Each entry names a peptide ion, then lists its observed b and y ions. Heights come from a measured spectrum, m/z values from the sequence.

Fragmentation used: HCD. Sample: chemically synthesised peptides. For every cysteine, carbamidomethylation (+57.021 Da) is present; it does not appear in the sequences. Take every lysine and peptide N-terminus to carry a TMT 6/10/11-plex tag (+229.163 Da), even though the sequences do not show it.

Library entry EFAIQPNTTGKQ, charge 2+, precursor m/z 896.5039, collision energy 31
359.213 19 b1
487.777 2 y7(2+)
504.334 3 y2
506.281 19 b2
561.356 13 y3
577.318 46 b3
662.403 17 y4
690.402 47 b4
763.451 8 y5
818.461 71 b5
823.469 21 b11(2+)
877.494 6 y6
974.547 100 y7
1029.557 4 b7
1102.605 21 y8
1130.604 3 b8
1215.689 12 y9
1231.652 2 b9
1286.727 8 y10
1433.795 8 y11

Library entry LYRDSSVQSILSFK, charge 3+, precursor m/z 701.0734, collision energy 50
331.713 6 b3(2+)
343.254 100 b1
376.276 91 y1
389.226 19 b4(2+)
432.742 6 b5(2+)
476.258 16 b6(2+)
506.318 40 b2
523.344 49 y2
525.793 12 b7(2+)
589.822 26 b8(2+)
610.376 47 y3
633.338 7 b9(2+)
662.419 9 b3
723.460 16 y4
777.446 9 b4
864.478 9 b5
951.510 8 b6
1050.578 11 b7
1178.637 7 b8

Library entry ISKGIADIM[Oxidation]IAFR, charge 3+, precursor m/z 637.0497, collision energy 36
175.119 28 y1
322.187 3 y2
343.254 15 b1
393.224 4 y3
394.276 7 b3(2+)
422.786 9 b4(2+)
430.286 4 b2
479.328 18 b5(2+)
506.309 4 y4
514.847 11 b6(2+)
533.292 2 y9(2+)
572.361 100 b7(2+)
628.903 31 b8(2+)
702.420 53 b9(2+)
740.431 1 y11(2+)
758.962 6 b10(2+)
766.428 9 y6
783.947 6 y12(2+)
794.481 5 b11(2+)
868.015 4 b12(2+)
881.455 1 y7
952.492 3 y8
1122.598 1 y10
1143.714 1 b7

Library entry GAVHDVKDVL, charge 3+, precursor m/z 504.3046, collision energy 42
132.102 1 y1
231.170 3 y2
287.192 4 b1
297.682 28 b4(2+)
355.195 66 b5(2+)
358.229 51 b2
404.729 3 b6(2+)
457.297 100 b3
527.808 1 y7(2+)
583.358 1 b7(2+)
594.356 3 b4
640.872 3 b8(2+)
703.455 7 y4
709.383 6 b5
802.524 3 y5
808.451 1 b6
917.551 4 y6

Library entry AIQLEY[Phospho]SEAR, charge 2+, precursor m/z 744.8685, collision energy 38
175.119 65 y1
246.156 99 y2
301.207 100 b1
375.199 7 y3
414.291 65 b2
462.231 8 y4
542.350 65 b3
655.434 39 b4
705.260 23 y5
784.477 58 b5
834.303 12 y6
947.387 21 y7
1027.506 14 b6
1075.446 3 y8
1114.538 8 b7
1188.530 24 y9
1243.581 20 b8
1314.618 16 b9

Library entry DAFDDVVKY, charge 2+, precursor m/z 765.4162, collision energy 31
345.197 50 b1
416.234 20 b2
539.339 39 y2
563.303 19 b3
638.407 23 y3
674.879 78 b8(2+)
678.330 70 b4
737.476 60 y4
793.357 100 b5
852.503 53 y5
892.425 43 b6
967.530 23 y6
991.493 44 b7
1114.598 23 y7
1185.635 41 y8

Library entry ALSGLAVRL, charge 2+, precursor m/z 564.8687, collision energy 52
132.102 2 y1
286.200 2 y5(2+)
288.203 10 y2
301.207 62 b1
387.271 3 y3
414.291 28 b2
458.309 5 y4
501.323 27 b3
558.345 100 b4
628.414 2 y6
671.429 38 b5
715.446 10 y7
742.466 13 b6
828.530 1 y8

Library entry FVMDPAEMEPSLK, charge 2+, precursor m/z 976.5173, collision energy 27
376.276 22 y1
377.239 12 b1
476.307 15 b2
489.360 4 y2
607.348 11 b3
673.445 38 y4
722.374 100 b4
802.487 5 y5
890.464 3 b6
933.528 8 y6
1019.507 6 b7
1062.570 2 y7
1133.607 1 y8
1150.547 3 b8
1230.660 48 y9
1279.590 11 b9
1345.687 4 y10
1476.728 4 y11
1575.796 2 y12
1576.759 3 b12

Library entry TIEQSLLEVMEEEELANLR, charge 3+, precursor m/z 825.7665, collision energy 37
175.119 27 y1
288.203 16 y2
331.218 5 b1
402.246 30 y3
444.302 12 b2
473.283 42 y4
573.345 22 b3
586.367 33 y5
701.403 22 b4
715.410 29 y6
788.435 73 b5
844.452 34 y7
901.519 100 b6
973.495 43 y8
1014.603 32 b7
1102.537 55 y9
1143.646 69 b8
1233.578 52 y10
1242.714 22 b9
1332.646 18 y11
1373.755 5 b10
1461.689 13 y12
1502.797 3 b11
1574.773 5 y13